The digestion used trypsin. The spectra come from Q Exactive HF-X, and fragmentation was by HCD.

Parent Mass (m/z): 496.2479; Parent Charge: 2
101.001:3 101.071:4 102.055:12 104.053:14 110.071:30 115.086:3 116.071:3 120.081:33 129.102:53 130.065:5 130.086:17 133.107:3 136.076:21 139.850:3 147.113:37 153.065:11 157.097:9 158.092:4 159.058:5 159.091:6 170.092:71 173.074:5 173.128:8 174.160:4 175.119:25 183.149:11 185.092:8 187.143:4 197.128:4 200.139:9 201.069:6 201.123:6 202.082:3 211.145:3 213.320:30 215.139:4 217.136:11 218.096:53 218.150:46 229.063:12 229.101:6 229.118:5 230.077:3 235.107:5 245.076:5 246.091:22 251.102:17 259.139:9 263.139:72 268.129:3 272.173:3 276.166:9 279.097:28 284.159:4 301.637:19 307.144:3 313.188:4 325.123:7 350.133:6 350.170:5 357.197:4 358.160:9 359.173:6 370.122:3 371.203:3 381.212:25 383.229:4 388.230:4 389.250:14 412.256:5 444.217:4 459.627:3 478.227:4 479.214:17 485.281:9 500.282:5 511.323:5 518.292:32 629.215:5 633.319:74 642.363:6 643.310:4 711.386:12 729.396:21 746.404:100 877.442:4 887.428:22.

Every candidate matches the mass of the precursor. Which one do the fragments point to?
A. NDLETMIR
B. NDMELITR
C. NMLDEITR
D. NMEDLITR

Best fit: C
How many b and y ions match? 3 for A, 5 for B, 9 for C and 6 for D.

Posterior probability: 99%
Annotated peaks: 102.055 E immonium, 104.053 M immonium, 158.092 y1-NH3, 175.119 y1, 218.096 a2, 229.063 b2-NH3, 246.091 b2, 259.139 y2-NH3, 276.166 y2, 358.160 int(LDE), 359.173 b3, 389.250 y3, 500.282 y4-H2O, 518.292 y4, 633.319 y5, 746.404 y6, 877.442 y7